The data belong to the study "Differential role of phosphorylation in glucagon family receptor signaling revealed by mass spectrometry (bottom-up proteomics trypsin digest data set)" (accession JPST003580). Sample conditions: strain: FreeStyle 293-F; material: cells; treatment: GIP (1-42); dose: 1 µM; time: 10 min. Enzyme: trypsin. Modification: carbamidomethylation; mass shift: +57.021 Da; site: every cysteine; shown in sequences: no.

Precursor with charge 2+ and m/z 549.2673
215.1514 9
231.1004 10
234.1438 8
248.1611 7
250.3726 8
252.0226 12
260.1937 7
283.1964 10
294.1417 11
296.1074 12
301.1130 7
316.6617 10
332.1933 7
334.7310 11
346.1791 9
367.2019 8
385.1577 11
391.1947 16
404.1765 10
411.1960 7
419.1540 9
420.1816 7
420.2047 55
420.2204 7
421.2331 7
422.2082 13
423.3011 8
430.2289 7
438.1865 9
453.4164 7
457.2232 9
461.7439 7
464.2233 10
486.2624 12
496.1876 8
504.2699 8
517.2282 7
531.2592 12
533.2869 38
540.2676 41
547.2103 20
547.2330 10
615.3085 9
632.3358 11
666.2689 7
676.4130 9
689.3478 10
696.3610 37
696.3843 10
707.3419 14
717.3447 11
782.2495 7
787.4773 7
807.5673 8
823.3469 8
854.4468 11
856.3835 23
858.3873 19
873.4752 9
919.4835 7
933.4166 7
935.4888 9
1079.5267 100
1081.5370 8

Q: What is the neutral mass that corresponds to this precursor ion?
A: That works out to 1096.520 Da: (m/z − 1.00728) × 2.

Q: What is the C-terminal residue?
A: The residue is lysine (K).

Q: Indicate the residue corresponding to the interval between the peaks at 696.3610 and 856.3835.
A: It works out to 160.0225, which fits cysteine (C) with carbamidomethylation (residue mass 160.0306).

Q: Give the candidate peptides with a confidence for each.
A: QICYLGESK
Conf.: secure

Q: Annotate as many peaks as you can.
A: 234.1438 is y2, 385.1577 is b3-NH3, 420.1816 is y7-NH3^2, 420.2047 is y4, 533.2869 is y5, 540.2676 is p-H2O^2, 547.2330 is b4-H2O, 696.3610 is y6, 717.3447 is b6-H2O, 856.3835 is y7, 933.4166 is b8-H2O

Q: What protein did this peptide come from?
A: Exportin-4 (XPO4, Q9C0E2), residues 866 to 874.